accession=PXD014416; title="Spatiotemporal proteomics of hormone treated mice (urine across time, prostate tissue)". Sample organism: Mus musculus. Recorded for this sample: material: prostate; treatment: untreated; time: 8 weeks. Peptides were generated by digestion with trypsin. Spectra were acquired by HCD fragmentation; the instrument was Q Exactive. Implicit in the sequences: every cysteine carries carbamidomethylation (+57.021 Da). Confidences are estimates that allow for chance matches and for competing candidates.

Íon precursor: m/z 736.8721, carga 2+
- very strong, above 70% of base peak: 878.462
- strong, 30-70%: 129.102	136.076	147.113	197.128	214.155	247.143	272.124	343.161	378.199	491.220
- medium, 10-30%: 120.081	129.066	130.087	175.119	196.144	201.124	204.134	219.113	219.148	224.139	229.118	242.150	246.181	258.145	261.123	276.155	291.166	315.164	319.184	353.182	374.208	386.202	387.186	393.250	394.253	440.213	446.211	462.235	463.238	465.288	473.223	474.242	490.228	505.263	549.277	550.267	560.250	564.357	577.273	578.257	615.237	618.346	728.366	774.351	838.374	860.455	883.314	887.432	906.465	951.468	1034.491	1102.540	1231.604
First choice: QIESHPYLTQEK 99%
Error: -0.7 ppm
Share of listed intensity explained: 40%
Bond coverage: 6 of 11
Protein: Aldo-keto reductase family 1 member B7 (Akr1b7, P21300)
Residues: 184-195
Measured neutral mass: 1471.730 Da
Peptide ends: one end was not made by the enzyme
Peak assignments: y1 at 147.113 | y2 at 276.155 | y4 at 505.263 | y5 at 618.346 | y7 at 878.462 | y10 at 1231.604 | b2 at 242.150 | y1-H2O at 129.102 | y1-NH3 at 130.087 | y2-H2O at 258.145 | y3-H2O at 386.202 | y3-NH3 at 387.186 | y7-H2O at 860.455 | b2-H2O at 224.139 | b3-H2O at 353.182 | b4-H2O at 440.213 | b5-H2O at 577.273 | b5-NH3 at 578.257 | b7-NH3 at 838.374 | a2 at 214.155 | p-NH3++ at 728.366 | int(PYL) at 374.208 | Y immonium at 136.076